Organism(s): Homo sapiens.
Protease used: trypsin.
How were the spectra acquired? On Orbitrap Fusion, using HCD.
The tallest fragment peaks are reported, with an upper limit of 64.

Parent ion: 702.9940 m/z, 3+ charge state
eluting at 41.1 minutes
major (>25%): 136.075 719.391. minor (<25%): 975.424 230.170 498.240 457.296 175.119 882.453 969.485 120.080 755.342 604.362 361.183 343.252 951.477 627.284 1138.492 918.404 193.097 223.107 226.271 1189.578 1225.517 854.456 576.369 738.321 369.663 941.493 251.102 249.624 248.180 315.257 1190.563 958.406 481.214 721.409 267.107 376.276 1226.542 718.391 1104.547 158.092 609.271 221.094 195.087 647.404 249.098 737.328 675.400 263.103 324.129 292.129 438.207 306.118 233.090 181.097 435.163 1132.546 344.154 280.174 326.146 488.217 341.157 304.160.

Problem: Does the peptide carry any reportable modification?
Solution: Yes, the peptide has a TMT 6/10/11-plex tag on the N-terminus.

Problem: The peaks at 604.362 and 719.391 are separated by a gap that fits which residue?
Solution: The separation is 115.029, consistent with aspartate (D) at residue mass 115.027.

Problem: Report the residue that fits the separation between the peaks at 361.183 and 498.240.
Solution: A residue mass of 137.059, that of histidine (H), matches the observed gap of 137.057.

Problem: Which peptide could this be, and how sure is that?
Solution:
1) (+229.16)-LNFDYSYGYQEHGER, confident

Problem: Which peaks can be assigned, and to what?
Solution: 175.119 is y1; 304.160 is y2; 361.183 is y3; 181.097 is y3++; 498.240 is y4; 249.624 is y4++; 627.284 is y5; 755.342 is y6; 918.404 is y7; 975.424 is y8; 488.217 is y8++; 1138.492 is y9; 1225.517 is y10; 343.252 is b1; 457.296 is b2; 604.362 is b3; 719.391 is b4; 882.453 is b5; 969.485 is b6; 1132.546 is b7; 1189.578 is b8; 158.092 is y1-NH3; 344.154 is y3-NH3; 481.214 is y4-NH3; 609.271 is y5-H2O; 737.328 is y6-H2O; 738.321 is y6-NH3; 369.663 is y6-NH3++; 958.406 is y8-NH3; 951.477 is b6-H2O; 315.257 is a1; 576.369 is a3; 854.456 is a5; 941.493 is a6; 1104.547 is a7; 195.087 is int HG; 223.107 is int YS-CO; 233.090 is int YS-H2O; 249.098 is int EH-H2O; 251.102 is int YS; 263.103 is int FD; 267.107 is int EH; 292.129 is int YQ; 306.118 is int EHG-H2O; 324.129 is int EHG; 120.080 is immonium F; 136.075 is immonium Y; 230.170 is cleaved tag